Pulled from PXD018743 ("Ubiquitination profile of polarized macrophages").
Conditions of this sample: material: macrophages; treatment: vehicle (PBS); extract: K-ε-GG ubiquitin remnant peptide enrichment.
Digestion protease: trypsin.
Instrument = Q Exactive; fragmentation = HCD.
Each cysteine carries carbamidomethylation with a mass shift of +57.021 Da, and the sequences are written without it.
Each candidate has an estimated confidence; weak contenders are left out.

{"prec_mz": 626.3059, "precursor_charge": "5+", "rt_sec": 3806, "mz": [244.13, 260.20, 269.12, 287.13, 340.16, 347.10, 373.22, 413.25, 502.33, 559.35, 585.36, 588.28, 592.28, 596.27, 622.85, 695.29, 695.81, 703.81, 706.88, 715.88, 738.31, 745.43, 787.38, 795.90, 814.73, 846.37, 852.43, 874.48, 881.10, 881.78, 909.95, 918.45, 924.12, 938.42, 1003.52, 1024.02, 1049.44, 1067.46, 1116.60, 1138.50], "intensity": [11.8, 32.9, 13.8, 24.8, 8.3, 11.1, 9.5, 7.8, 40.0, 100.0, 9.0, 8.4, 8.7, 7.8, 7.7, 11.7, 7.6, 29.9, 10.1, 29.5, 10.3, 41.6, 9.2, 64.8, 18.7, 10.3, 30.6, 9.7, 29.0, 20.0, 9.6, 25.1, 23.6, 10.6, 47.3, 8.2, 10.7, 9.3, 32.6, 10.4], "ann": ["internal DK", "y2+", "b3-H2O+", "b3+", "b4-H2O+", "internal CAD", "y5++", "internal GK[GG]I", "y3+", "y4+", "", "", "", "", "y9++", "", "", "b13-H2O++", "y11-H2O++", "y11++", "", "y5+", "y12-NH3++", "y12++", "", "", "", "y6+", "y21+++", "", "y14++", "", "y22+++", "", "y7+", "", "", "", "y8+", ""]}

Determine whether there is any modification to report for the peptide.
Yes: a diglycine remnant of ubiquitin on K24.

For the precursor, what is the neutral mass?
The expression (m/z − 1.00728) × 5 evaluates to 3126.493 Da.

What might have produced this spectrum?
  GQTAESLEEHNLDICADKIEEWGK[GG]IK (confidence 0.99)

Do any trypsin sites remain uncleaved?
Yes, 1: after K18.